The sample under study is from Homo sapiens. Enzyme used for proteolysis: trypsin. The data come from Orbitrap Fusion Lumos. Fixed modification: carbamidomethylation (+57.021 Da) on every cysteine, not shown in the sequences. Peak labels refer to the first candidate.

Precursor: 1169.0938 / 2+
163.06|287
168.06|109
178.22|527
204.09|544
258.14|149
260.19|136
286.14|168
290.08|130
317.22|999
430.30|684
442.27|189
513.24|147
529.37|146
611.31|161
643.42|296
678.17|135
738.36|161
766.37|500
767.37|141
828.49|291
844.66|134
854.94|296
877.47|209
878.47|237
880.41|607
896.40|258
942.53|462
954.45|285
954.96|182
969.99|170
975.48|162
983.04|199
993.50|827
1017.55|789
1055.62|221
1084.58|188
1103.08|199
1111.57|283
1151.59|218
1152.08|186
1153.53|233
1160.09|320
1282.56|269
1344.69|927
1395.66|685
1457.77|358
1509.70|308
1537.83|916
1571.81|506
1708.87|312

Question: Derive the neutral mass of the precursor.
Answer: Applying (m/z − 1.00728) × 2 yields 2336.173 Da.

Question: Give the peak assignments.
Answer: 260.19 = y2 | 317.22 = y3 | 430.30 = y4 | 529.37 = y5 | 643.42 = y6 | 828.49 = y8 | 942.53 = y9 | 1055.62 = y10 | 1344.69 = y12 | 1457.77 = y13 | 1571.81 = y14 | 1708.87 = y15 | 854.94 = y15++ | 969.99 = y17++ | 1111.57 = y20++ | 286.14 = b3 | 766.37 = b7 | 880.41 = b8 | 993.50 = b9 | 1153.53 = b10 | 1282.56 = b11 | 1395.66 = b12 | 1509.70 = b13 | 954.45 = b17++ | 1103.08 = y20-NH3++ | 611.31 = b6-H2O | 975.48 = b9-H2O | 896.40 = b16-NH3++ | 258.14 = a3 | 1160.09 = precursor-H2O++ | 290.08 = CE internal

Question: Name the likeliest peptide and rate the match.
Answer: N[Deamidated]GLLTEHNICEINGQNVIGLK - very high

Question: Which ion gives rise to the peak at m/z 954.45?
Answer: The annotation at m/z 954.45 is b17++, which stands for the first 17 residues (NGLLTEHNICEINGQNV), charge 2+.